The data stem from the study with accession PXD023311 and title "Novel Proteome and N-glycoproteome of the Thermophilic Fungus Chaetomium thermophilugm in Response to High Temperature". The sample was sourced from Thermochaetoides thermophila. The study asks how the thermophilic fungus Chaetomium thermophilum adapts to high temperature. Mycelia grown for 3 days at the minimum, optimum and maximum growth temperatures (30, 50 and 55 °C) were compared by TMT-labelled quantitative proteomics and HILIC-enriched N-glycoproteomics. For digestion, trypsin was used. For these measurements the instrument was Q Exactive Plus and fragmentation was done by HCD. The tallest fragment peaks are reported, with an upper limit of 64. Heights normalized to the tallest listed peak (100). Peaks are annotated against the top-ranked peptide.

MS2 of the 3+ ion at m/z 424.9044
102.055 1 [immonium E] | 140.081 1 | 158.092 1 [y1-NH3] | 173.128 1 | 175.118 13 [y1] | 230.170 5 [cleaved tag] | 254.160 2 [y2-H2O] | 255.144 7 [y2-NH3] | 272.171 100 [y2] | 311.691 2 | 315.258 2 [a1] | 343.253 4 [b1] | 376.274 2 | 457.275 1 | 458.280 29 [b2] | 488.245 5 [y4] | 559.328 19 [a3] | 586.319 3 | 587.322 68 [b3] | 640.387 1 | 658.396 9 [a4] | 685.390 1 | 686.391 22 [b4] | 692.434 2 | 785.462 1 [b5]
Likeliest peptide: [TMT6plex]-IDEVVTDPR - 99%
Chemical formula: C52[13C]4H94N13[15N]O19; Mass error: -0.8 ppm; Explained intensity: 95%; Cleavages seen: 7 of 8; Protein: Cystathionine beta-synthase (CTHT_0022050, G0S402); Location: 449-457; Neutral mass: 1271.691 Da